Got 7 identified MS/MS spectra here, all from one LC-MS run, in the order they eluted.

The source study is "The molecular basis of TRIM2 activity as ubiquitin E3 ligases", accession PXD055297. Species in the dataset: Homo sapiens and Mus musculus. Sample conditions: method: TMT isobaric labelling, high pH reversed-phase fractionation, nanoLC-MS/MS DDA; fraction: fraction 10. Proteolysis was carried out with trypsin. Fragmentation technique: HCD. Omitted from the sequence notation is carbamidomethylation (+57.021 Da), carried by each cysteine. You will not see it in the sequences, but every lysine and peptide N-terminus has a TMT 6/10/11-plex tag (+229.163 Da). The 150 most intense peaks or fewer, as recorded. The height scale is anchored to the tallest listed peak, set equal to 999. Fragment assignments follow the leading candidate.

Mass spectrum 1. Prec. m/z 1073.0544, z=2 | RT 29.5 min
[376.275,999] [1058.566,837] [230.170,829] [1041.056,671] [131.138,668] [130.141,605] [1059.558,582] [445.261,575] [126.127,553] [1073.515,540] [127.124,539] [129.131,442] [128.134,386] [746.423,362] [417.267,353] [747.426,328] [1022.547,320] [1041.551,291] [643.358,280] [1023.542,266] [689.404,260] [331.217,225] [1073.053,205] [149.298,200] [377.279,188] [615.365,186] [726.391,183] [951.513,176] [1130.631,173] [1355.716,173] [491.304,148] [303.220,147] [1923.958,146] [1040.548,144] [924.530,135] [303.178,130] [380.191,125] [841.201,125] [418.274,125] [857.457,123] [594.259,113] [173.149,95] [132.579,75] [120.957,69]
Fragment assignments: reporter ion = 126.127, reporter ion = 127.124, reporter ion = 128.134, reporter ion = 129.131, reporter ion = 130.141, reporter ion = 131.138, intact tag = 230.170, a1 = 303.220, b1 = 331.217, y1 = 376.275, y1 M+1 = 377.279, a2 = 417.267, a2 M+1 = 418.274, b2 = 445.261, y2 = 491.304, a4 = 615.365, b4 = 643.358, y4 = 689.404, y5 = 746.423, y5 M+1 = 747.426, y6-17 = 857.457, b8-64 = 951.513, b9-64 = 1022.547, b9-64 M+1 = 1023.542, y8-18 = 1040.548, y8-18 M+1 = 1041.551, y8 = 1058.566
Peptide matches: {"TNPTM[+15.9949]GPAAPSQGPTDK via the M+1 peak": "95%"}
Monoisotopic mass: 2143.0985 Da
Protein match: SLIT-ROBO Rho GTPase-activating protein 1 (Srgap1, Q91Z69)
Protein positions: 1042-1058
Neutral mass: 2144.094 Da (M+1 peak)
Stretches of unproven order: P3-T4, M5-A9, P10-Q12, P14-T15

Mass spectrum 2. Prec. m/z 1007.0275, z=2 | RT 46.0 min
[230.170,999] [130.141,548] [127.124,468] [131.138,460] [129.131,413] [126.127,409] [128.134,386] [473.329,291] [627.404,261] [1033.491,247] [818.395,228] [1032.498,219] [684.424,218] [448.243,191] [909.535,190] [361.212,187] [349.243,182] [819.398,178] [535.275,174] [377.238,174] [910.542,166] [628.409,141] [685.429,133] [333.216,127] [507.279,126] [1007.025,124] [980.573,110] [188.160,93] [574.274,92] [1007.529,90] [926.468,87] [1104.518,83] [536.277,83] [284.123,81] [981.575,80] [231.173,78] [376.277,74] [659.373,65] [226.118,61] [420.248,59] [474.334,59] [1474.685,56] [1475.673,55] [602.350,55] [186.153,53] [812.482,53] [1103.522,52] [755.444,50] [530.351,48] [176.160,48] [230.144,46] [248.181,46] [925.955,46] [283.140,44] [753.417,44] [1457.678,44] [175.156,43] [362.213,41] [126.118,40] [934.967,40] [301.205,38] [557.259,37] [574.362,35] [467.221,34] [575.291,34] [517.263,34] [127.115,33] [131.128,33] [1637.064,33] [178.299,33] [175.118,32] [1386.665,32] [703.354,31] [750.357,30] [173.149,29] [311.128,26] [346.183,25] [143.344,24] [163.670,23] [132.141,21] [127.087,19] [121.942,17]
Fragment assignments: reporter ion = 126.118, reporter ion = 126.127, reporter ion = 127.124, reporter ion = 128.134, reporter ion = 129.131, reporter ion = 130.141, reporter ion = 131.138, reporter ion M+1 = 132.141, internal APG = 226.118, intact tag = 230.170, intact tag M+1 = 231.173, internal PGAG = 283.140, internal PAD = 284.123, a1 = 333.216, b1 = 361.212, b1 M+1 = 362.213, y1 = 376.277, a2 = 420.248, b2 = 448.243, y2 = 473.329, y2 M+1 = 474.334, a3 = 507.279, b3-18 = 517.263, y3 = 530.351, b3 = 535.275, b3 M+1 = 536.277, y4 = 627.404, y4 M+1 = 628.409, y5 = 684.424, y5 M+1 = 685.429, y7 = 812.482, b6 = 818.395, b6 M+1 = 819.398, y8 = 909.535, y8 M+1 = 910.542, y9 = 980.573, y9 M+1 = 981.575, b8 = 1032.498, b9 = 1103.522, b9 M+1 = 1104.518
Peptide matches: {"MSSPADVDAPGAGPGPK via the M+1 peak": "99%"}
Monoisotopic mass: 2011.0450 Da
Protein match: Guanine nucleotide exchange factor VAV2 (Vav2, Q60992)
Protein positions: 564-580
Neutral mass: 2012.040 Da (M+1 peak)
Stretches of unproven order: P4-D6, V7-D8, G11-A12

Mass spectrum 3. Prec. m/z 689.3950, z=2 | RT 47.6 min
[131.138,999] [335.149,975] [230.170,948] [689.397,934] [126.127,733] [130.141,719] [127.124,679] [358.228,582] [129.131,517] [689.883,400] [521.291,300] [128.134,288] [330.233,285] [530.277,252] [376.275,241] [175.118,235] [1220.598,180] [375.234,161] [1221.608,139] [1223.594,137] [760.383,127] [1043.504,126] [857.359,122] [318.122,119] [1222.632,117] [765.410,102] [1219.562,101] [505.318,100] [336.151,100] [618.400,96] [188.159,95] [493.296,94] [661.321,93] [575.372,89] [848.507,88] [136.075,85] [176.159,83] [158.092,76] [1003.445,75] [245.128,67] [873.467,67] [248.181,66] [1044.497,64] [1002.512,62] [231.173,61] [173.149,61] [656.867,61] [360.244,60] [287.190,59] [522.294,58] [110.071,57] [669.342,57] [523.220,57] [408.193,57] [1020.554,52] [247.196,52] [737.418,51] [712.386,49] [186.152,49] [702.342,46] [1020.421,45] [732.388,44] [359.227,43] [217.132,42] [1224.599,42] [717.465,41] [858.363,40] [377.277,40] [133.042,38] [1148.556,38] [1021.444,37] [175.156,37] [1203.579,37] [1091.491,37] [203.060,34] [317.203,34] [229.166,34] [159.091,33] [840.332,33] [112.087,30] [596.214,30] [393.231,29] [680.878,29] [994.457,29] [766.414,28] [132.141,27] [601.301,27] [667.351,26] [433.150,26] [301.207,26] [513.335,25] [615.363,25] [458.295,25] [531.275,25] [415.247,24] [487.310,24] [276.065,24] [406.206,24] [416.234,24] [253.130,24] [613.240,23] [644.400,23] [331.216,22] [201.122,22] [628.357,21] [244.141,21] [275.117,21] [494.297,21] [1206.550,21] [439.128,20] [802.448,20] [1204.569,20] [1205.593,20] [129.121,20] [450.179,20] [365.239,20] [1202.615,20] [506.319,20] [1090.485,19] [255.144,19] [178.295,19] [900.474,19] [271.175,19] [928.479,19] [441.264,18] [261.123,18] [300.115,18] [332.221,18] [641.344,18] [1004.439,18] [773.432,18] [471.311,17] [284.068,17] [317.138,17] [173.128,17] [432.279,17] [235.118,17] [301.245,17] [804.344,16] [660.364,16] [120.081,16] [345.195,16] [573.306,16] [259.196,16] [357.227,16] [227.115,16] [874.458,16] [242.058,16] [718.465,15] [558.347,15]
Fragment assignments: reporter ion = 126.127, reporter ion = 127.124, reporter ion = 128.134, reporter ion = 129.131, reporter ion = 130.141, reporter ion = 131.138, reporter ion M+1 = 132.141, intact tag = 230.170, intact tag M+1 = 231.173, a1 = 330.233, b1 = 358.228, y1 = 376.275, y1 M+1 = 377.277, b2 = 415.247, y2-18 = 487.310, y2 = 505.318, y2 M+1 = 506.319, b3 = 530.277, b3 M+1 = 531.275, y3 = 618.400, b4 = 661.321, p-17^2 = 680.878, p^2 = 689.397, y4 = 717.465, y4 M+1 = 718.465, a5 = 732.388, b5 = 760.383, y5 = 848.507, b6 = 873.467, b7 = 1002.512, y7 = 1020.554
Peptide matches: {"QGDMVLEK": "99%"}
Monoisotopic mass: 1376.7739 Da
Neutral mass: 1376.775 Da
Stretches of unproven order: none

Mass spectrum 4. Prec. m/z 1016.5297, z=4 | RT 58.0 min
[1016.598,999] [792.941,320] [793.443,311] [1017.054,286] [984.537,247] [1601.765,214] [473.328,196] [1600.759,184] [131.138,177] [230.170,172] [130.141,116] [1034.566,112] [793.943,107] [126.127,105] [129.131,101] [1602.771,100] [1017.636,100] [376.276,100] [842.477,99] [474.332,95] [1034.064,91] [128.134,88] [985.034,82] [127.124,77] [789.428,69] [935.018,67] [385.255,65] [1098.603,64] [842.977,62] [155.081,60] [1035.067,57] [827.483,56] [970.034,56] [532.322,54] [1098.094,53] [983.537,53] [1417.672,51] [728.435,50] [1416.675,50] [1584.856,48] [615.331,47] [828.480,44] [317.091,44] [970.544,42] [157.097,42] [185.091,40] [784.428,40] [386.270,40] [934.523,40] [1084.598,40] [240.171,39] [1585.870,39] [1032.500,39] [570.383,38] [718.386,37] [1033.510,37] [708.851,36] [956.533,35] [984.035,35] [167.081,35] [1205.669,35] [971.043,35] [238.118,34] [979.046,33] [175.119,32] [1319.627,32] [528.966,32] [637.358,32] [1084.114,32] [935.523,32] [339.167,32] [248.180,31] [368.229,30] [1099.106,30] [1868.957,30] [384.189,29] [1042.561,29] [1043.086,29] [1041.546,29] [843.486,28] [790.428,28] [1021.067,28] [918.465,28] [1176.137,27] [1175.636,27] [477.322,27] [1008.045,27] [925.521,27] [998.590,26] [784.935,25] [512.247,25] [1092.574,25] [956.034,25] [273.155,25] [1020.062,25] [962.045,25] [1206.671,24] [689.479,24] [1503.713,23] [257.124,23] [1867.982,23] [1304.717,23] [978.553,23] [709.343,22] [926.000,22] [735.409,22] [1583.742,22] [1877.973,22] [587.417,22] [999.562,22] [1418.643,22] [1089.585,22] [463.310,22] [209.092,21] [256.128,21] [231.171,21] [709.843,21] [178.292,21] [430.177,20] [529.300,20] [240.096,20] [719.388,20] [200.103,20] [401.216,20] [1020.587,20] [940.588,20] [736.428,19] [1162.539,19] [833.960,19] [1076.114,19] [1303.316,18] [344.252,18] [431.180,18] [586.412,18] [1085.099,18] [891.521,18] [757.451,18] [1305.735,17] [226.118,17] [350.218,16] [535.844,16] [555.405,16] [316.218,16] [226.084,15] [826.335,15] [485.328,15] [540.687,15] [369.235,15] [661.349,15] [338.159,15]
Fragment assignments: reporter ion = 126.127, reporter ion = 127.124, reporter ion = 128.134, reporter ion = 129.131, reporter ion = 130.141, reporter ion = 131.138, y1 = 175.119, intact tag = 230.170, intact tag M+1 = 231.171, internal PSA-18 = 238.118, internal PSA = 256.128, y3-17 = 368.229, y3-17 M+1 = 369.235, internal PSAQ = 384.189, y3 = 385.255, b1 = 386.270, internal PSAQQ = 512.247, b11^3 = 528.966, b11^3 M+1 = 529.300, y4 = 532.322, b5^2 = 535.844, y13^2 = 708.851, y6 = 718.386, y6 M+1 = 719.388, b11-17^2 = 784.428, b11-17^2 M+1 = 784.935, y7 = 789.428, y7 M+1 = 790.428, b11^2 = 792.941, b11^2 M+1 = 793.443, b11^2 M+2 = 793.943, b12-17^2 = 833.960, b12^2 = 842.477, b12^2 M+1 = 842.977, b12^2 M+2 = 843.486, y8 = 918.465, b14-18^2 = 925.521, b14-17^2 = 926.000, b14^2 = 934.523, b14^2 M+1 = 935.018, b14^2 M+2 = 935.523, b15^2 = 970.034, b15^2 M+1 = 970.544, b15^2 M+2 = 971.043, y9 = 1032.500, y9 M+1 = 1033.510, b16^2 = 1034.064, b16^2 M+1 = 1034.566, b16^2 M+2 = 1035.067, b17-17^2 = 1089.585, b17^2 = 1098.094, b17^2 M+1 = 1098.603, b17^2 M+2 = 1099.106, y12 = 1319.627, y13 = 1416.675, y13 M+1 = 1417.672, y14 = 1503.713, y15-17 = 1583.742, b11 = 1584.856, b11 M+1 = 1585.870, y15 = 1600.759, y15 M+1 = 1601.765, y15 M+2 = 1602.771
Peptide matches: {"RPETKPGSTGDVPSAQQPGIPSPSAENEAGEFPLR via the M+1 peak": "99%"}
Monoisotopic mass: 4061.0860 Da
Protein match: Raftlin (Rftn1, Q6A0D4)
Protein positions: 220-254
Neutral mass: 4062.090 Da (M+1 peak)
Stretches of unproven order: P2-K5, P6-D11, P13-S14, P18-I20, S24-E26, G30-E31, P33-L34

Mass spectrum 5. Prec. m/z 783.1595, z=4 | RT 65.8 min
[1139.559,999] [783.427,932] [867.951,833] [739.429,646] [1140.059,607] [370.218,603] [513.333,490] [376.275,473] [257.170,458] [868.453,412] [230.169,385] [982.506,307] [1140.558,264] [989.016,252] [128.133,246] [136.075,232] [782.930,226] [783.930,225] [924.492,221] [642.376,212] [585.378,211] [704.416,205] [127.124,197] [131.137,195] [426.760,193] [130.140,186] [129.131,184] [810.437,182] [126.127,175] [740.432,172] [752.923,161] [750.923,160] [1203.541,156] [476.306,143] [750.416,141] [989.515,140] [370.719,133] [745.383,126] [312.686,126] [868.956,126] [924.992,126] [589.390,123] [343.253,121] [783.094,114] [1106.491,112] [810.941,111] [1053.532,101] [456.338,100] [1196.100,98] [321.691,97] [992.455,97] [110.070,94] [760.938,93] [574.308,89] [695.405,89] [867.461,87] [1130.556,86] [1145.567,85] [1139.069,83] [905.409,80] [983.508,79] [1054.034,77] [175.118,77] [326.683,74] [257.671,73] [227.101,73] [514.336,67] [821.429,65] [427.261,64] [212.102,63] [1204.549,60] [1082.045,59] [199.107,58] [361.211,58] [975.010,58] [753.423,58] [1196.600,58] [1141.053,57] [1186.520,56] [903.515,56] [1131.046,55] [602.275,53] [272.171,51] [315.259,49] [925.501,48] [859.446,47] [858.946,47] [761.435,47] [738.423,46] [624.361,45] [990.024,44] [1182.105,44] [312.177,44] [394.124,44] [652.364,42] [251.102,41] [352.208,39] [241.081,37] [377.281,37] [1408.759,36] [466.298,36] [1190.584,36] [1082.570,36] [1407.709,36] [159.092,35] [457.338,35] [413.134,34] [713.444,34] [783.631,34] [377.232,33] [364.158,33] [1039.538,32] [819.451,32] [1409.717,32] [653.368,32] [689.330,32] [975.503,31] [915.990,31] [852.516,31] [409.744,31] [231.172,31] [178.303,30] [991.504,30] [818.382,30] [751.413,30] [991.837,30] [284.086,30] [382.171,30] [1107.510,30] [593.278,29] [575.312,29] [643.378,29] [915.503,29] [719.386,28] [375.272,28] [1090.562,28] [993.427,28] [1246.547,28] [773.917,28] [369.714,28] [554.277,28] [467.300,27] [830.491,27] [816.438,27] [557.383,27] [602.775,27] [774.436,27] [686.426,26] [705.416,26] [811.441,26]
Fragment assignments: imm. H = 110.070, reporter ion = 126.127, reporter ion = 127.124, reporter ion = 128.133, reporter ion = 129.131, reporter ion = 130.140, reporter ion = 131.137, imm. W = 159.092, internal PE-28 = 199.107, internal PE = 227.101, intact tag = 230.169, intact tag M+1 = 231.172, y2^2 = 257.170, y2^2 M+1 = 257.671, y3-18^2 = 312.686, a1 = 315.259, y3^2 = 321.691, b1 = 343.253, y4-18^2 = 361.211, internal PEH = 364.158, y4^2 = 370.218, y4^2 M+1 = 370.719, y1 = 376.275, y1 M+1 = 377.281, y5^2 = 426.760, y5^2 M+1 = 427.261, b2 = 456.338, b2 M+1 = 457.338, y2 = 513.333, y2 M+1 = 514.336, a3 = 557.383, b3 = 585.378, y3-18 = 624.361, y3 = 642.376, y3 M+1 = 643.378, b7^2 = 695.405, b4 = 713.444, y4 = 739.429, y4 M+1 = 740.432, b8^2 = 752.923, b8^2 M+1 = 753.423, b9^2 = 810.437, b9^2 M+1 = 810.941, b9^2 M+2 = 811.441, y5 = 852.516, b10-18^2 = 858.946, b10-18^2 M+1 = 859.446, b10^2 = 867.951, b10^2 M+1 = 868.453, b10^2 M+2 = 868.956, b5 = 903.515, b11^2 = 924.492, b11^2 M+1 = 924.992, b11^2 M+2 = 925.501, b12^2 = 989.016, b12^2 M+1 = 989.515, b12^2 M+2 = 990.024, b13^2 = 1053.532, b13^2 M+1 = 1054.034, b14^2 = 1082.045, b15-18^2 = 1130.556, b15^2 = 1139.559, b15^2 M+1 = 1140.059, b15^2 M+2 = 1140.558, b15^2 M+3 = 1141.053, b16^2 = 1196.100, b16^2 M+1 = 1196.600
Peptide matches: {"LLEQW[+3.9949]EKDDDIEEGDLPEHK": "90%"}
Monoisotopic mass: 3128.6122 Da
Neutral mass: 3128.609 Da
Stretches of unproven order: E6-K7

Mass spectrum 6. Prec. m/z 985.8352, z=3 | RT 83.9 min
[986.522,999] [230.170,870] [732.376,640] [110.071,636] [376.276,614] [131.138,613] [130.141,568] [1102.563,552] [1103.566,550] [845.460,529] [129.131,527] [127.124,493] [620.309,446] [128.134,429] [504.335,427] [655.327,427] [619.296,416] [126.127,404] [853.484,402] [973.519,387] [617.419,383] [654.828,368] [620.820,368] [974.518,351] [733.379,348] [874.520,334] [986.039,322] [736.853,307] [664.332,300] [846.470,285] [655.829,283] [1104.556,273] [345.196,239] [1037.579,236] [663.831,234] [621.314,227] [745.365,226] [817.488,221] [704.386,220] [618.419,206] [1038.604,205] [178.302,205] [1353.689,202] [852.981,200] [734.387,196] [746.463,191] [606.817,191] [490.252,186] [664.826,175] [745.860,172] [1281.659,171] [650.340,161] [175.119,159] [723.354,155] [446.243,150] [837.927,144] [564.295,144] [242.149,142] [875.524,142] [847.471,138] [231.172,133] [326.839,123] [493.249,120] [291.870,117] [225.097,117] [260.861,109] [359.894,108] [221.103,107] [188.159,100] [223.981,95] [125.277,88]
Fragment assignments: imm. H = 110.071, reporter ion = 126.127, reporter ion = 127.124, reporter ion = 128.134, reporter ion = 129.131, reporter ion = 130.141, reporter ion = 131.138, internal HS = 225.097, intact tag = 230.170, intact tag M+1 = 231.172, internal LQ = 242.149, y1 = 376.276, b2 = 490.252, y2 = 504.335, y3 = 617.419, y3 M+1 = 618.419, b3 = 619.296, b8^2 = 620.309, b9-18^2 = 654.828, b9-17^2 = 655.327, b9-17^2 M+1 = 655.829, b9^2 = 663.831, b9^2 M+1 = 664.332, a4 = 704.386, b4 = 732.376, b4 M+1 = 733.379, b4 M+2 = 734.387, b10-17^2 = 736.853, b10^2 = 745.365, b10^2 M+1 = 745.860, y4 = 746.463, y5 = 817.488, b5 = 845.460, b5 M+1 = 846.470, b5 M+2 = 847.471, y6 = 874.520, y6 M+1 = 875.524, b6 = 973.519, b6 M+1 = 974.518, y7 = 1037.579, b7 = 1102.563, b7 M+1 = 1103.566, y9 = 1281.659
Peptide matches: {"MEEILQEHSYIAEDYGAELQK via the M+1 peak": "99%"}
Monoisotopic mass: 2953.4785 Da
Protein match: Actin-related protein 5 (Actr5, Q80US4)
Protein positions: 242-262
Neutral mass: 2954.484 Da (M+1 peak)
Stretches of unproven order: M1-E2, I11-A12, E13-D14

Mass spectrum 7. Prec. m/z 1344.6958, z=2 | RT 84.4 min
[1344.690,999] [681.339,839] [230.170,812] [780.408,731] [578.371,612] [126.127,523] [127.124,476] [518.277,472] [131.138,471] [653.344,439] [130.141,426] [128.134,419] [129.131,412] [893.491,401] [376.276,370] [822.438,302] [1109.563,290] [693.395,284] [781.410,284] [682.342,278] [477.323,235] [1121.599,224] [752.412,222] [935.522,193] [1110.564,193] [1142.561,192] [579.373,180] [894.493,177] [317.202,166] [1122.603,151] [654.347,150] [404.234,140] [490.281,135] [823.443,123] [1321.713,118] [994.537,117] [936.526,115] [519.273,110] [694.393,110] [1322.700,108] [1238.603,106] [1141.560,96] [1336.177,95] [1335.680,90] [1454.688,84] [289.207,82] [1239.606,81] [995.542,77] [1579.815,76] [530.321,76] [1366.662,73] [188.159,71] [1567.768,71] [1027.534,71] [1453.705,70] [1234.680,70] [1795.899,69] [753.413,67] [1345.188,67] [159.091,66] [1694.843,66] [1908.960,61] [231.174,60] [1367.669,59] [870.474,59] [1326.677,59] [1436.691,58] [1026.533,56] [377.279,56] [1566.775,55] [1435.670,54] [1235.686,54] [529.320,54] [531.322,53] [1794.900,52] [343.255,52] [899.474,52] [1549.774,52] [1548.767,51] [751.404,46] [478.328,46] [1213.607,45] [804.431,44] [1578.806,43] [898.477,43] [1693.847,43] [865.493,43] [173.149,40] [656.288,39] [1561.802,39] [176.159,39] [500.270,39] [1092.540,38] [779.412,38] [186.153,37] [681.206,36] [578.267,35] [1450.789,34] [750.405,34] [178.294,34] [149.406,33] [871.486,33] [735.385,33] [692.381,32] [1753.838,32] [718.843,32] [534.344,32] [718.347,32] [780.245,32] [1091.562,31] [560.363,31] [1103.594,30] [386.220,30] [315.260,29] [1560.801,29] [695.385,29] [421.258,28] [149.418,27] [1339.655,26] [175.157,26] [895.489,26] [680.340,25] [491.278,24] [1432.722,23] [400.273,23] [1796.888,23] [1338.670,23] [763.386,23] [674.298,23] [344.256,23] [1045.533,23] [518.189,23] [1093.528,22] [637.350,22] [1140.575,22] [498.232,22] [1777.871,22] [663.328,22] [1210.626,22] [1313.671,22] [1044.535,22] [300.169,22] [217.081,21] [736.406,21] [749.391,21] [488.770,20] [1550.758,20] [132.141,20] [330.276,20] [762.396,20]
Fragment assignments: reporter ion = 126.127, reporter ion = 127.124, reporter ion = 128.134, reporter ion = 129.131, reporter ion = 130.141, reporter ion = 131.138, reporter ion M+1 = 132.141, imm. W = 159.091, internal TD = 217.081, intact tag = 230.170, intact tag M+1 = 231.174, a1 = 289.207, internal LW = 300.169, b1 = 317.202, y1 = 376.276, y1 M+1 = 377.279, b2-18 = 386.220, b2 = 404.234, y2 = 477.323, y2 M+1 = 478.328, a3 = 490.281, b3-18 = 500.270, b3 = 518.277, y3-18 = 560.363, y3 = 578.371, y3 M+1 = 579.373, a4 = 653.344, a4 M+1 = 654.347, b4-18 = 663.328, b4 = 681.339, b4 M+1 = 682.342, y4 = 693.395, y4 M+1 = 694.393, a5 = 752.412, a5 M+1 = 753.413, b5-18 = 762.396, b5-17 = 763.386, b5 = 780.408, b5 M+1 = 781.410, y5-18 = 804.431, y5 = 822.438, y5 M+1 = 823.443, a6 = 865.493, b6 = 893.491, b6 M+1 = 894.493, b6 M+2 = 895.489, y6 = 935.522, y6 M+1 = 936.526, b7 = 994.537, b7 M+1 = 995.542, b8-18 = 1091.562, b8-17 = 1092.540, y7-18 = 1103.594, b8 = 1109.563, b8 M+1 = 1110.564, y7 = 1121.599, y7 M+1 = 1122.603, y8 = 1234.680, y8 M+1 = 1235.686, b9 = 1238.603, b9 M+1 = 1239.606, y9 = 1321.713, p-17^2 = 1335.680, p-17^2 M+1 = 1336.177, a10 = 1338.670, b10 = 1366.662, b10 M+1 = 1367.669, b11-18 = 1435.670, b11 = 1453.705, b12-18 = 1548.767, b12-18 M+1 = 1549.774, y11-18 = 1560.801, y11-17 = 1561.802, b12 = 1566.775, b12 M+1 = 1567.768, y11 = 1578.806, y11 M+1 = 1579.815, y12 = 1693.847, y12 M+1 = 1694.843, y13-17 = 1777.871, y13 = 1794.900, y13 M+1 = 1795.899, y13 M+2 = 1796.888
Peptide matches: {"SSNYVLTDEQSLWIEDTTK via the M+1 peak": "99%"}
Monoisotopic mass: 2686.3743 Da
Neutral mass: 2687.377 Da (M+1 peak)
Stretches of unproven order: none